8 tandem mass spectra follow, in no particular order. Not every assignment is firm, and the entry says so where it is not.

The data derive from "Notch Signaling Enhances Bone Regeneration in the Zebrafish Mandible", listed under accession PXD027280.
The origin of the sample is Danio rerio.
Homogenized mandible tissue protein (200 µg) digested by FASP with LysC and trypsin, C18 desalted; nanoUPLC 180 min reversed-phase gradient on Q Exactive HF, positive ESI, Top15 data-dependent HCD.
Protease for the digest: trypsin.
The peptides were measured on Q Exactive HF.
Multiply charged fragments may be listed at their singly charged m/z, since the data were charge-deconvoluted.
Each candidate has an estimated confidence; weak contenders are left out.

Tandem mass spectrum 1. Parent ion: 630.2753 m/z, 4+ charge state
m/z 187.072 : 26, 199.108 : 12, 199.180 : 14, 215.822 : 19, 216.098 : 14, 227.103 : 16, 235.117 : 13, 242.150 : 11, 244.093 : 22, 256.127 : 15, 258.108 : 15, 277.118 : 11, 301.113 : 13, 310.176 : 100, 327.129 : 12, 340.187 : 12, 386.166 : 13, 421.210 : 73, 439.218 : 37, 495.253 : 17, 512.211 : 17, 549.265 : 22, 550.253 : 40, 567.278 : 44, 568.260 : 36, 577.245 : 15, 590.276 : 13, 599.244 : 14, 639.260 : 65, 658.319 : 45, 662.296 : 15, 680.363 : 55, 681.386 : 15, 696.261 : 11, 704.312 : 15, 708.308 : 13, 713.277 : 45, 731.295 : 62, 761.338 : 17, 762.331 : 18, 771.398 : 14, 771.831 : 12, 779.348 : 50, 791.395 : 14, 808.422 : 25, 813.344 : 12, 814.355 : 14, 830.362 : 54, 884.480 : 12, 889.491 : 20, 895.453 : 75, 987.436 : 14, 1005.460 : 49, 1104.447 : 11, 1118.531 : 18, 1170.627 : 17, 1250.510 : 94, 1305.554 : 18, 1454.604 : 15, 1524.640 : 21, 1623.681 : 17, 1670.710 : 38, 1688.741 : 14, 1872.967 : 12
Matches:
1. AAGGEGSSNVFSMFEQSQIQEYK, carrying an aluminium ion in place of three protons (+23.958 Da) at an undetermined site	strong
Source protein: Myosin regulatory light chain 2, skeletal muscle isoform A (mylpfa, O93409) | Protein positions: 10-32
Peak identities:
m/z 187.072 : 26 <int. GE>, 199.108 : 12 <unknown>, 199.180 : 14 <unknown>, 215.822 : 19 <unknown>, 216.098 : 14 <int. QS>, 227.103 : 16 <unknown>, 235.117 : 13 <unknown>, 242.150 : 11 <int. QI>, 244.093 : 22 <int. GGE>, 256.127 : 15 <unknown>, 258.108 : 15 <int. QE>, 277.118 : 11 <unknown>, 301.113 : 13 <int. GGEG>, 310.176 : 100 <y2+>, 327.129 : 12 <unknown>, 340.187 : 12 <unknown>, 386.166 : 13 <b5+>, 421.210 : 73 <y3-H2O+>, 439.218 : 37 <y3+>, 495.253 : 17 <unknown>, 512.211 : 17 <b7-H2O+>, 549.265 : 22 <y4-H2O+>, 550.253 : 40 <y4-NH3+>, 567.278 : 44 <y4+>, 568.260 : 36 <unknown>, 577.245 : 15 <unknown>, 590.276 : 13 <unknown>, 599.244 : 14 <b8-H2O+>, 639.260 : 65 <unknown>, 658.319 : 45 <unknown>, 662.296 : 15 <y10++>, 680.363 : 55 <y5+>, 681.386 : 15 <unknown>, 696.261 : 11 <unknown>, 704.312 : 15 <unknown>, 708.308 : 13 <unknown>, 713.277 : 45 <b9-H2O+>, 731.295 : 62 <b9+>, 761.338 : 17 <unknown>, 762.331 : 18 <y12-H2O++>, 771.398 : 14 <unknown>, 771.831 : 12 <unknown>, 779.348 : 50 <unknown>, 791.395 : 14 <y6-NH3+>, 808.422 : 25 <y6+>, 813.344 : 12 <b10-NH3+>, 814.355 : 14 <unknown>, 830.362 : 54 <b10+>, 884.480 : 12 <unknown>, 889.491 : 20 <unknown>, 895.453 : 75 <y7+>, 987.436 : 14 <unknown>, 1005.460 : 49 <unknown>, 1104.447 : 11 <unknown>, 1118.531 : 18 <unknown>, 1170.627 : 17 <unknown>, 1250.510 : 94 <unknown>, 1305.554 : 18 <y10-H2O+>, 1454.604 : 15 <y11+>, 1524.640 : 21 <y12-NH3+>, 1623.681 : 17 <unknown>, 1670.710 : 38 <y13-H2O+>, 1688.741 : 14 <y13+>, 1872.967 : 12 <unknown>

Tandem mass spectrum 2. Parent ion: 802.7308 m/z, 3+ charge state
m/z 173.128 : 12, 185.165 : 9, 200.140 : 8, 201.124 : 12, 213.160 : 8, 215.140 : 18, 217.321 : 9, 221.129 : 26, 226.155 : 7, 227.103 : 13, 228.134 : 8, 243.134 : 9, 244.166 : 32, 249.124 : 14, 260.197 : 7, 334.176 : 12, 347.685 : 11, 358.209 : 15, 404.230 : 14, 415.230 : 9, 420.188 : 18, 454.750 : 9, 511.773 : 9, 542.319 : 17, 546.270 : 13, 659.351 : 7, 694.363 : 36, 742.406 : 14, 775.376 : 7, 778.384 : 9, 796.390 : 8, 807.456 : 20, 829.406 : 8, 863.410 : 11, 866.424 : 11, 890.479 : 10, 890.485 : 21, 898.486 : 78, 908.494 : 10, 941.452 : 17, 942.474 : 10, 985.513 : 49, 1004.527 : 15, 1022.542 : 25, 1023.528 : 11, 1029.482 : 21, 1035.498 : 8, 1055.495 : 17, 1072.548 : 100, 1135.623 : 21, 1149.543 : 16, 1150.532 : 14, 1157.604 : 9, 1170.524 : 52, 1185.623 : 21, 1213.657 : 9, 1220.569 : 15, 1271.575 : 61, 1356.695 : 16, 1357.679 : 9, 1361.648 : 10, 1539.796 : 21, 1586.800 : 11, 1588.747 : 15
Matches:
1. RHATVEITNLTN(+0.98)NYC(+57.02)FLNPK	strong
2. RHATVEITNLTNN(+0.98)YC(+57.02)FLNPK	very weak
Modifications: deamidation on N12 and carbamidomethylation on C15 | Formula: C105H164N30O33S | Source protein: Actinoporin-like protein isoform X1 (apnl, A0AC58I7M7) | Protein positions: 16-35
Peak identities for the first candidate:
m/z 173.128 : 12 <unknown>, 185.165 : 9 <unknown>, 200.140 : 8 <unknown>, 201.124 : 12 <unknown>, 213.160 : 8 <unknown>, 215.140 : 18 <unknown>, 217.321 : 9 <unknown>, 221.129 : 26 <unknown>, 226.155 : 7 <y2-H2O+>, 227.103 : 13 <unknown>, 228.134 : 8 <unknown>, 243.134 : 9 <unknown>, 244.166 : 32 <y2+>, 249.124 : 14 <unknown>, 260.197 : 7 <unknown>, 334.176 : 12 <unknown>, 347.685 : 11 <b6++>, 358.209 : 15 <y3+>, 404.230 : 14 <b7++>, 415.230 : 9 <unknown>, 420.188 : 18 <unknown>, 454.750 : 9 <b8++>, 511.773 : 9 <b9++>, 542.319 : 17 <unknown>, 546.270 : 13 <unknown>, 659.351 : 7 <unknown>, 694.363 : 36 <b6+>, 742.406 : 14 <unknown>, 775.376 : 7 <unknown>, 778.384 : 9 <y6+>, 796.390 : 8 <unknown>, 807.456 : 20 <b7+>, 829.406 : 8 <unknown>, 863.410 : 11 <unknown>, 866.424 : 11 <unknown>, 890.479 : 10 <unknown>, 890.485 : 21 <b8-H2O+>, 898.486 : 78 <unknown>, 908.494 : 10 <b8+>, 941.452 : 17 <y7+>, 942.474 : 10 <unknown>, 985.513 : 49 <unknown>, 1004.527 : 15 <b9-H2O+>, 1022.542 : 25 <b9+>, 1023.528 : 11 <unknown>, 1029.482 : 21 <unknown>, 1035.498 : 8 <unknown>, 1055.495 : 17 <y8+>, 1072.548 : 100 <unknown>, 1135.623 : 21 <b10+>, 1149.543 : 16 <unknown>, 1150.532 : 14 <unknown>, 1157.604 : 9 <unknown>, 1170.524 : 52 <y9+>, 1185.623 : 21 <unknown>, 1213.657 : 9 <unknown>, 1220.569 : 15 <unknown>, 1271.575 : 61 <y10+>, 1356.695 : 16 <unknown>, 1357.679 : 9 <unknown>, 1361.648 : 10 <unknown>, 1539.796 : 21 <unknown>, 1586.800 : 11 <unknown>, 1588.747 : 15 <unknown>

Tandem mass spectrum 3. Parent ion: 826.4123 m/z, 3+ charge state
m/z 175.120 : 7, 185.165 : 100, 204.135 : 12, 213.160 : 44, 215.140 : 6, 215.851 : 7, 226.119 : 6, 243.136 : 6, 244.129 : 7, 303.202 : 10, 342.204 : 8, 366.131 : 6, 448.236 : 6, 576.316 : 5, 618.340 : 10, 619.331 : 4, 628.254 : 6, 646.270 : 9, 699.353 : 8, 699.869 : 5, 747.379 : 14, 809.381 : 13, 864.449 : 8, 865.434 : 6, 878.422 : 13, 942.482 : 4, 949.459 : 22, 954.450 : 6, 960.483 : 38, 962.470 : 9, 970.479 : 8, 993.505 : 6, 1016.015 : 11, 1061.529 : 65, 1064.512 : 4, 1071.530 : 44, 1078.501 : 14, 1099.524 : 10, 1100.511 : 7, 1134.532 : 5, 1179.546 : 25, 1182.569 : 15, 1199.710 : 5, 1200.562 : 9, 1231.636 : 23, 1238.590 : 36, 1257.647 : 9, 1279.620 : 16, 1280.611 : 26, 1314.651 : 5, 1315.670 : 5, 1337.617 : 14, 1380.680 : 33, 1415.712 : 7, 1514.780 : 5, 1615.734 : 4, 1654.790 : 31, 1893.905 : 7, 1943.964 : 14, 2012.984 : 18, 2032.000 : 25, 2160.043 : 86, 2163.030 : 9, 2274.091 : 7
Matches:
1. VIESSENVVTM(+57.02)GITPSAEC(+57.02)IVGK	very weak
2. VIESSE(+57.02)NVVTMGITPSAEC(+57.02)IVGK	very weak
Peak identities for the first candidate:
m/z 175.120 : 7 <unknown>, 185.165 : 100 <a2+>, 204.135 : 12 <y2+>, 213.160 : 44 <b2+>, 215.140 : 6 <unknown>, 215.851 : 7 <unknown>, 226.119 : 6 <unknown>, 243.136 : 6 <unknown>, 244.129 : 7 <unknown>, 303.202 : 10 <y3+>, 342.204 : 8 <b3+>, 366.131 : 6 <unknown>, 448.236 : 6 <unknown>, 576.316 : 5 <y5+>, 618.340 : 10 <unknown>, 619.331 : 4 <unknown>, 628.254 : 6 <unknown>, 646.270 : 9 <unknown>, 699.353 : 8 <unknown>, 699.869 : 5 <unknown>, 747.379 : 14 <unknown>, 809.381 : 13 <unknown>, 864.449 : 8 <unknown>, 865.434 : 6 <unknown>, 878.422 : 13 <unknown>, 942.482 : 4 <y9-H2O+>, 949.459 : 22 <unknown>, 954.450 : 6 <unknown>, 960.483 : 38 <y9+>, 962.470 : 9 <unknown>, 970.479 : 8 <unknown>, 993.505 : 6 <unknown>, 1016.015 : 11 <unknown>, 1061.529 : 65 <y10+>, 1064.512 : 4 <unknown>, 1071.530 : 44 <unknown>, 1078.501 : 14 <unknown>, 1099.524 : 10 <unknown>, 1100.511 : 7 <unknown>, 1134.532 : 5 <unknown>, 1179.546 : 25 <unknown>, 1182.569 : 15 <unknown>, 1199.710 : 5 <unknown>, 1200.562 : 9 <unknown>, 1231.636 : 23 <y12+>, 1238.590 : 36 <unknown>, 1257.647 : 9 <unknown>, 1279.620 : 16 <unknown>, 1280.611 : 26 <unknown>, 1314.651 : 5 <unknown>, 1315.670 : 5 <unknown>, 1337.617 : 14 <unknown>, 1380.680 : 33 <unknown>, 1415.712 : 7 <unknown>, 1514.780 : 5 <unknown>, 1615.734 : 4 <unknown>, 1654.790 : 31 <unknown>, 1893.905 : 7 <unknown>, 1943.964 : 14 <y18-H2O+>, 2012.984 : 18 <unknown>, 2032.000 : 25 <unknown>, 2160.043 : 86 <unknown>, 2163.030 : 9 <unknown>, 2274.091 : 7 <b21+>

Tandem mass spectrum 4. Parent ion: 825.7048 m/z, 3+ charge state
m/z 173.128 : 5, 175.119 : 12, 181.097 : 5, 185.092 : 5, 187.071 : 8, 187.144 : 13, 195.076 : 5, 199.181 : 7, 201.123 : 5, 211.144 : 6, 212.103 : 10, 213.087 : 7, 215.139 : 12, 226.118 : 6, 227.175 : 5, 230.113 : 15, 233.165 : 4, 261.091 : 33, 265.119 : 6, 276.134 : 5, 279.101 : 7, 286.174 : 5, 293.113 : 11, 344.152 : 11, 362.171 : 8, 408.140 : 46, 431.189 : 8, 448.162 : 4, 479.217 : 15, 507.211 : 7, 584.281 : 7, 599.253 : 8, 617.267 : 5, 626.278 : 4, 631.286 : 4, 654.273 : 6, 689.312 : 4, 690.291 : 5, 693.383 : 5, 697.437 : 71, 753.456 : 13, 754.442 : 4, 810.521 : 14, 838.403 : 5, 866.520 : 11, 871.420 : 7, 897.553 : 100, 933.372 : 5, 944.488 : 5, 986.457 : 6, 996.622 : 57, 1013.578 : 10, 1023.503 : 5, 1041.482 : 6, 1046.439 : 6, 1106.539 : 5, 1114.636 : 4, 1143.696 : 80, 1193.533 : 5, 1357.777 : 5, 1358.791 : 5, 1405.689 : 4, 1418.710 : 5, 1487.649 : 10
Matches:
1. TQNSWGSGDLFQTTLISSSGEEM	strong
Modifications: none | Formula: C104H159N27O41S | Source protein: Lamin A (lmna, B3DKC5) | Protein positions: 534-556
Peak identities:
m/z 173.128 : 5 <unknown>, 175.119 : 12 <unknown>, 181.097 : 5 <unknown>, 185.092 : 5 <unknown>, 187.071 : 8 <unknown>, 187.144 : 13 <unknown>, 195.076 : 5 <unknown>, 199.181 : 7 <unknown>, 201.123 : 5 <unknown>, 211.144 : 6 <unknown>, 212.103 : 10 <b2-H2O+>, 213.087 : 7 <b2-NH3+>, 215.139 : 12 <unknown>, 226.118 : 6 <unknown>, 227.175 : 5 <unknown>, 230.113 : 15 <b2+>, 233.165 : 4 <unknown>, 261.091 : 33 <y2-H2O+>, 265.119 : 6 <unknown>, 276.134 : 5 <unknown>, 279.101 : 7 <y2+>, 286.174 : 5 <unknown>, 293.113 : 11 <unknown>, 344.152 : 11 <b3+>, 362.171 : 8 <unknown>, 408.140 : 46 <y3+>, 431.189 : 8 <b4+>, 448.162 : 4 <unknown>, 479.217 : 15 <unknown>, 507.211 : 7 <unknown>, 584.281 : 7 <unknown>, 599.253 : 8 <b5-H2O+>, 617.267 : 5 <b5+>, 626.278 : 4 <unknown>, 631.286 : 4 <unknown>, 654.273 : 6 <unknown>, 689.312 : 4 <unknown>, 690.291 : 5 <unknown>, 693.383 : 5 <unknown>, 697.437 : 71 <unknown>, 753.456 : 13 <unknown>, 754.442 : 4 <unknown>, 810.521 : 14 <unknown>, 838.403 : 5 <unknown>, 866.520 : 11 <unknown>, 871.420 : 7 <unknown>, 897.553 : 100 <unknown>, 933.372 : 5 <b9+>, 944.488 : 5 <unknown>, 986.457 : 6 <unknown>, 996.622 : 57 <unknown>, 1013.578 : 10 <unknown>, 1023.503 : 5 <unknown>, 1041.482 : 6 <unknown>, 1046.439 : 6 <b10+>, 1106.539 : 5 <unknown>, 1114.636 : 4 <unknown>, 1143.696 : 80 <unknown>, 1193.533 : 5 <b11+>, 1357.777 : 5 <unknown>, 1358.791 : 5 <unknown>, 1405.689 : 4 <unknown>, 1418.710 : 5 <unknown>, 1487.649 : 10 <unknown>

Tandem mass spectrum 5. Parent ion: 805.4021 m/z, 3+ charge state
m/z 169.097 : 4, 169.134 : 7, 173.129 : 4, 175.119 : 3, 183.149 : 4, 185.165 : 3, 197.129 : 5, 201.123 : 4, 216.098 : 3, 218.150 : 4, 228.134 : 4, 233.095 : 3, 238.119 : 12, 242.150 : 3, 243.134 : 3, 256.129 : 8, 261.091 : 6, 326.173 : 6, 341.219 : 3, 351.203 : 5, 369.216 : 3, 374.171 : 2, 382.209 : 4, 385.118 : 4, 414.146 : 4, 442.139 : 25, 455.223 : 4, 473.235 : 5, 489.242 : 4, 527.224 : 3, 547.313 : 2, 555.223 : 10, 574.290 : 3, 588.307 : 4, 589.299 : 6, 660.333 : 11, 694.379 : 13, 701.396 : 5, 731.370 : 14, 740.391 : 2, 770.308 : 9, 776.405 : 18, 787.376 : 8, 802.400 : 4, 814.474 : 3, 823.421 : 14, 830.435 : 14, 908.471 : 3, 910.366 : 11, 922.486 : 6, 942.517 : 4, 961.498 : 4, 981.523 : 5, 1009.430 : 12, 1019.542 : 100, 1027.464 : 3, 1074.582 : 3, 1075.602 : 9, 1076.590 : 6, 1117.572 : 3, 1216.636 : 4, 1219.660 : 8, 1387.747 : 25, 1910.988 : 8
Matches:
1. C(+39.99)SGPGLNTTGVPASLPVEFTIDAK	moderate
Peak identities:
m/z 169.097 : 4 <int. PA>, 169.134 : 7 <int. VP-CO>, 173.129 : 4 <unknown>, 175.119 : 3 <unknown>, 183.149 : 4 <unknown>, 185.165 : 3 <unknown>, 197.129 : 5 <int. VP>, 201.123 : 4 <y2-NH3+>, 216.098 : 3 <int. NT>, 218.150 : 4 <y2+>, 228.134 : 4 <int. LN>, 233.095 : 3 <unknown>, 238.119 : 12 <int. PAS-H2O>, 242.150 : 3 <unknown>, 243.134 : 3 <unknown>, 256.129 : 8 <int. PAS>, 261.091 : 6 <unknown>, 326.173 : 6 <int. PVE>, 341.219 : 3 <unknown>, 351.203 : 5 <unknown>, 369.216 : 3 <int. PASL>, 374.171 : 2 <unknown>, 382.209 : 4 <int. PGLN>, 385.118 : 4 <b4+>, 414.146 : 4 <a5+>, 442.139 : 25 <b5+>, 455.223 : 4 <unknown>, 473.235 : 5 <unknown>, 489.242 : 4 <unknown>, 527.224 : 3 <unknown>, 547.313 : 2 <y5+>, 555.223 : 10 <b6+>, 574.290 : 3 <int. PVEFT>, 588.307 : 4 <unknown>, 589.299 : 6 <unknown>, 660.333 : 11 <unknown>, 694.379 : 13 <y6+>, 701.396 : 5 <unknown>, 731.370 : 14 <unknown>, 740.391 : 2 <unknown>, 770.308 : 9 <b8+>, 776.405 : 18 <unknown>, 787.376 : 8 <unknown>, 802.400 : 4 <unknown>, 814.474 : 3 <unknown>, 823.421 : 14 <y7+>, 830.435 : 14 <unknown>, 908.471 : 3 <unknown>, 910.366 : 11 <b10-H2O+>, 922.486 : 6 <y8+>, 942.517 : 4 <unknown>, 961.498 : 4 <unknown>, 981.523 : 5 <unknown>, 1009.430 : 12 <unknown>, 1019.542 : 100 <y9+>, 1027.464 : 3 <unknown>, 1074.582 : 3 <unknown>, 1075.602 : 9 <unknown>, 1076.590 : 6 <unknown>, 1117.572 : 3 <unknown>, 1216.636 : 4 <unknown>, 1219.660 : 8 <y11+>, 1387.747 : 25 <y13+>, 1910.988 : 8 <unknown>

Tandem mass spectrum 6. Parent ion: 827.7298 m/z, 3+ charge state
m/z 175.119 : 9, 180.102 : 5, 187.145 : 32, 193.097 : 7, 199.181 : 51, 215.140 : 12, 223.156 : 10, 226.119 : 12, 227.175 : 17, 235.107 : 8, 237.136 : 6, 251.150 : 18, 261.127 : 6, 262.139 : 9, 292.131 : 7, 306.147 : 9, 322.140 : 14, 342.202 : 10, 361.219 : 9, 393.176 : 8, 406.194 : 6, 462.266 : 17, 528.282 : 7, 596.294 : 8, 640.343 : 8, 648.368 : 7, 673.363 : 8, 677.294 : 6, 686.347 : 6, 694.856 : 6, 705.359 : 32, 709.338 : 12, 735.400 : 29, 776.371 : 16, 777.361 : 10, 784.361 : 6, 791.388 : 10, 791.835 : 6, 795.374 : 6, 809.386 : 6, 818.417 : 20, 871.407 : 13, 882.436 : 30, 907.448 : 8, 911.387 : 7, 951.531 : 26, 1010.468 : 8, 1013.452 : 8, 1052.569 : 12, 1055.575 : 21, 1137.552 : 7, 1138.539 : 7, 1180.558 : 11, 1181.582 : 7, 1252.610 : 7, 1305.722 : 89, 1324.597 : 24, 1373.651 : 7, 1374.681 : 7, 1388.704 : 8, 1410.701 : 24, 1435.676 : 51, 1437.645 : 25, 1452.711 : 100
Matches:
1. GYTSQSAYAVPAGSTRM(+15.99)SSVTSVR at M+2	moderate
2. GYTSQ(+0.98)SAYAVPAGSTRM(+15.99)SSVTSVR at M+1	very weak
Source protein: Keratin 4 (krt4, F1QK60) | Protein positions: 17-40
Peak identities for the first candidate:
m/z 175.119 : 9 <y1+>, 180.102 : 5 <unknown>, 187.145 : 32 <unknown>, 193.097 : 7 <a2+>, 199.181 : 51 <unknown>, 215.140 : 12 <unknown>, 223.156 : 10 <unknown>, 226.119 : 12 <unknown>, 227.175 : 17 <unknown>, 235.107 : 8 <unknown>, 237.136 : 6 <unknown>, 251.150 : 18 <unknown>, 261.127 : 6 <unknown>, 262.139 : 9 <unknown>, 292.131 : 7 <unknown>, 306.147 : 9 <unknown>, 322.140 : 14 <b3+>, 342.202 : 10 <unknown>, 361.219 : 9 <y3+>, 393.176 : 8 <unknown>, 406.194 : 6 <unknown>, 462.266 : 17 <y4+>, 528.282 : 7 <unknown>, 596.294 : 8 <unknown>, 640.343 : 8 <unknown>, 648.368 : 7 <y6+>, 673.363 : 8 <unknown>, 677.294 : 6 <b7-H2O+>, 686.347 : 6 <unknown>, 694.856 : 6 <unknown>, 705.359 : 32 <unknown>, 709.338 : 12 <unknown>, 735.400 : 29 <y7+>, 776.371 : 16 <unknown>, 777.361 : 10 <unknown>, 784.361 : 6 <unknown>, 791.388 : 10 <unknown>, 791.835 : 6 <unknown>, 795.374 : 6 <unknown>, 809.386 : 6 <unknown>, 818.417 : 20 <unknown>, 871.407 : 13 <unknown>, 882.436 : 30 <y8+>, 907.448 : 8 <unknown>, 911.387 : 7 <b9-H2O+>, 951.531 : 26 <unknown>, 1010.468 : 8 <unknown>, 1013.452 : 8 <unknown>, 1052.569 : 12 <unknown>, 1055.575 : 21 <unknown>, 1137.552 : 7 <unknown>, 1138.539 : 7 <unknown>, 1180.558 : 11 <unknown>, 1181.582 : 7 <unknown>, 1252.610 : 7 <unknown>, 1305.722 : 89 <unknown>, 1324.597 : 24 <unknown>, 1373.651 : 7 <unknown>, 1374.681 : 7 <unknown>, 1388.704 : 8 <unknown>, 1410.701 : 24 <unknown>, 1435.676 : 51 <unknown>, 1437.645 : 25 <unknown>, 1452.711 : 100 <unknown>

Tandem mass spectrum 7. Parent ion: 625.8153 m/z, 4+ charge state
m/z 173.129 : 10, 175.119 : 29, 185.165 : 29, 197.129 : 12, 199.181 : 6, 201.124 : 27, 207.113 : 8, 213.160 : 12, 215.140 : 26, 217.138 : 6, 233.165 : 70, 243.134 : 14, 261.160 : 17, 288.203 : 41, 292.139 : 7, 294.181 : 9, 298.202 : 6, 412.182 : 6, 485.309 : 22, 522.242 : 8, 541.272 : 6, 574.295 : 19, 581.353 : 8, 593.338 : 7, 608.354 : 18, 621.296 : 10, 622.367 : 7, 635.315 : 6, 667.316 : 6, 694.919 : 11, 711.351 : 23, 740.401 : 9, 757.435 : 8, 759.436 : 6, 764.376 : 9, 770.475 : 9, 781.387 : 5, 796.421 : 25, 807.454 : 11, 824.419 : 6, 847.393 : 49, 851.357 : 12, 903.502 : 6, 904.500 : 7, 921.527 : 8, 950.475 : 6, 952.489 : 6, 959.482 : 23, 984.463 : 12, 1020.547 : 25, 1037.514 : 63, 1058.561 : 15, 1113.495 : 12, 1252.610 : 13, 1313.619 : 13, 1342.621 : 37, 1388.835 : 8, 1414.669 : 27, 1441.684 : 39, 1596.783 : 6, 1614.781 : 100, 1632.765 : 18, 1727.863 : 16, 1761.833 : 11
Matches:
1. KPN(+0.98)GDILGYVVTC(+57.02)EQLHGGGDLR at M+1	strong
Modifications: deamidation on N3 and carbamidomethylation on C13 | Formula: C107H171N31O36S | Source protein: Integrin beta-4 isoform X1 (itgb4, A0AC58G6C8) | Protein positions: 1823-1845
Peak identities:
m/z 173.129 : 10 <unknown>, 175.119 : 29 <y1+>, 185.165 : 29 <unknown>, 197.129 : 12 <unknown>, 199.181 : 6 <unknown>, 201.124 : 27 <unknown>, 207.113 : 8 <unknown>, 213.160 : 12 <unknown>, 215.140 : 26 <unknown>, 217.138 : 6 <unknown>, 233.165 : 70 <unknown>, 243.134 : 14 <unknown>, 261.160 : 17 <unknown>, 288.203 : 41 <y2+>, 292.139 : 7 <unknown>, 294.181 : 9 <unknown>, 298.202 : 6 <unknown>, 412.182 : 6 <unknown>, 485.309 : 22 <unknown>, 522.242 : 8 <unknown>, 541.272 : 6 <y10++>, 574.295 : 19 <y6+>, 581.353 : 8 <unknown>, 593.338 : 7 <unknown>, 608.354 : 18 <unknown>, 621.296 : 10 <y11++>, 622.367 : 7 <unknown>, 635.315 : 6 <unknown>, 667.316 : 6 <unknown>, 694.919 : 11 <unknown>, 711.351 : 23 <y7+>, 740.401 : 9 <unknown>, 757.435 : 8 <unknown>, 759.436 : 6 <unknown>, 764.376 : 9 <unknown>, 770.475 : 9 <unknown>, 781.387 : 5 <unknown>, 796.421 : 25 <b8+>, 807.454 : 11 <unknown>, 824.419 : 6 <unknown>, 847.393 : 49 <unknown>, 851.357 : 12 <unknown>, 903.502 : 6 <unknown>, 904.500 : 7 <unknown>, 921.527 : 8 <unknown>, 950.475 : 6 <unknown>, 952.489 : 6 <y9+>, 959.482 : 23 <b9+>, 984.463 : 12 <unknown>, 1020.547 : 25 <unknown>, 1037.514 : 63 <unknown>, 1058.561 : 15 <b10+>, 1113.495 : 12 <unknown>, 1252.610 : 13 <unknown>, 1313.619 : 13 <unknown>, 1342.621 : 37 <y12+>, 1388.835 : 8 <unknown>, 1414.669 : 27 <unknown>, 1441.684 : 39 <y13+>, 1596.783 : 6 <unknown>, 1614.781 : 100 <unknown>, 1632.765 : 18 <unknown>, 1727.863 : 16 <unknown>, 1761.833 : 11 <unknown>

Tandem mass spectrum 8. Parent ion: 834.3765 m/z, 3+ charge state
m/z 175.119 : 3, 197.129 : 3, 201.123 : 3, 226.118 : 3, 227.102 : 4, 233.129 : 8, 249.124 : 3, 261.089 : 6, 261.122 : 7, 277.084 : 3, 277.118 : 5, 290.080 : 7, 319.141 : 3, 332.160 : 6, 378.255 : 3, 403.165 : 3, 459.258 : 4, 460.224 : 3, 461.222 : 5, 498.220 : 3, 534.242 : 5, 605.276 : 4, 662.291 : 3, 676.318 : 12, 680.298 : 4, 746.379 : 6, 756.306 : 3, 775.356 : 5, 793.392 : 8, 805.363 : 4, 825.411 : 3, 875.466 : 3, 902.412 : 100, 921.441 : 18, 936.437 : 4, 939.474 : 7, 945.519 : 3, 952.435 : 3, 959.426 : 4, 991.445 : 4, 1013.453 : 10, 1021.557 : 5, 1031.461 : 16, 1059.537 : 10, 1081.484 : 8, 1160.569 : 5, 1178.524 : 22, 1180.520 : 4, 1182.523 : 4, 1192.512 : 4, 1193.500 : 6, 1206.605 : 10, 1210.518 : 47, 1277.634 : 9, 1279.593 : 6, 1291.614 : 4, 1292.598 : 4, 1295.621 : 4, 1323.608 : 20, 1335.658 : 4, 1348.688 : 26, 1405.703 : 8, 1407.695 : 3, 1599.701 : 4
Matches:
1. EEH(+57.02)LNIQC(+57.02)EIFEPEAAEEEK	very weak
2. (+57.02)-EEHLNIQC(+57.02)EIFEPEAAEEEK	very weak
3. EE(+57.02)HLNIQC(+57.02)EIFEPEAAEEEK	very weak
4. E(+57.02)EHLNIQC(+57.02)EIFEPEAAEEEK	very weak
Peak identities for the first candidate:
m/z 175.119 : 3 <unknown>, 197.129 : 3 <unknown>, 201.123 : 3 <unknown>, 226.118 : 3 <unknown>, 227.102 : 4 <int. EP>, 233.129 : 8 <unknown>, 249.124 : 3 <int. FE-CO>, 261.089 : 6 <unknown>, 261.122 : 7 <unknown>, 277.084 : 3 <unknown>, 277.118 : 5 <int. FE>, 290.080 : 7 <int. C(+57.02)E>, 319.141 : 3 <unknown>, 332.160 : 6 <unknown>, 378.255 : 3 <unknown>, 403.165 : 3 <int. C(+57.02)EI>, 459.258 : 4 <unknown>, 460.224 : 3 <unknown>, 461.222 : 5 <b7++>, 498.220 : 3 <int. PEAAE>, 534.242 : 5 <y4+>, 605.276 : 4 <y5+>, 662.291 : 3 <b10++>, 676.318 : 12 <y6+>, 680.298 : 4 <b5+>, 746.379 : 6 <unknown>, 756.306 : 3 <unknown>, 775.356 : 5 <unknown>, 793.392 : 8 <b6+>, 805.363 : 4 <y7+>, 825.411 : 3 <unknown>, 875.466 : 3 <unknown>, 902.412 : 100 <y8+>, 921.441 : 18 <b7+>, 936.437 : 4 <unknown>, 939.474 : 7 <unknown>, 945.519 : 3 <unknown>, 952.435 : 3 <unknown>, 959.426 : 4 <y16-H2O++>, 991.445 : 4 <unknown>, 1013.453 : 10 <y9-H2O+>, 1021.557 : 5 <unknown>, 1031.461 : 16 <y9+>, 1059.537 : 10 <unknown>, 1081.484 : 8 <b8+>, 1160.569 : 5 <unknown>, 1178.524 : 22 <y10+>, 1180.520 : 4 <unknown>, 1182.523 : 4 <a9+>, 1192.512 : 4 <b9-H2O+>, 1193.500 : 6 <b9-NH3+>, 1206.605 : 10 <unknown>, 1210.518 : 47 <b9+>, 1277.634 : 9 <unknown>, 1279.593 : 6 <unknown>, 1291.614 : 4 <y11+>, 1292.598 : 4 <unknown>, 1295.621 : 4 <unknown>, 1323.608 : 20 <b10+>, 1335.658 : 4 <unknown>, 1348.688 : 26 <unknown>, 1405.703 : 8 <unknown>, 1407.695 : 3 <unknown>, 1599.701 : 4 <b12+>